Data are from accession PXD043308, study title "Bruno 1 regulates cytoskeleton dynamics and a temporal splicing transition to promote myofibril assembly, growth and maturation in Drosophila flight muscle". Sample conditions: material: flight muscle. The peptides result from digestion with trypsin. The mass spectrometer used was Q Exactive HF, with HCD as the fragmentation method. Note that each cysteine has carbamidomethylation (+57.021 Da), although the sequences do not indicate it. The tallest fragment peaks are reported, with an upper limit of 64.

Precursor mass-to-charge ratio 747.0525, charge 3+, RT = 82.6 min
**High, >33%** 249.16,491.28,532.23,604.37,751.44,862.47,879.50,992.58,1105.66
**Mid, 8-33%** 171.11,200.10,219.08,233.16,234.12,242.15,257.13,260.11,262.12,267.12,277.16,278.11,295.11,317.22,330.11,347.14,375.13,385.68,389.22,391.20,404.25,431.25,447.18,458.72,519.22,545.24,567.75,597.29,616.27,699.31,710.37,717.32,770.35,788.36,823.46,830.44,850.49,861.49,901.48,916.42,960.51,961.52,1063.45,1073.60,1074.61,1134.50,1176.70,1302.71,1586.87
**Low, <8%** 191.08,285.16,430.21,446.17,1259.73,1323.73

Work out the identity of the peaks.
317.22  y3 +GLK
404.25  y4 +S
491.28  y5 +S
604.37  y6 +I
751.44  y7 +F
879.50  y8 +Q
992.58  y9 +L
1105.66  y10 +L
1176.70  y11 +A
1323.73  y12 +M[+15.9949]
171.11  b2 +VA
430.21  b4 +MQ
545.24  b5 +D
616.27  b6 +A
717.32  b7 +T
788.36  b8 +A
916.42  b9 +Q
1063.45  b10 +M[+15.9949]
1134.50  b11 +A
861.49  y8-H2O
862.47  y8-NH3
431.25  y8-H2O 2+
1259.73  y12-CH4SO
699.31  b7-H2O
770.35  b8-H2O
191.08  int(M[+15.9949]A-CO)
200.10  int(AQ)
219.08  int(M[+15.9949]A)
242.15  int(LQ)
260.11  int(MQ)
347.14  int(AQM[+15.9949])
375.13  int(MQD)
389.22  int(LQF)
446.17  int(AMQD)

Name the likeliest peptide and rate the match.
#1 VAMQDATAQM[+15.9949]ALLQFISSGLK - 0.99

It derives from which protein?
Aconitate hydratase, mitochondrial (mAcon1, Q9VIE8), residues 103 to 123.

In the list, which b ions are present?
b2, b4, b5, b6, b7, b8, b9, b10 and b11.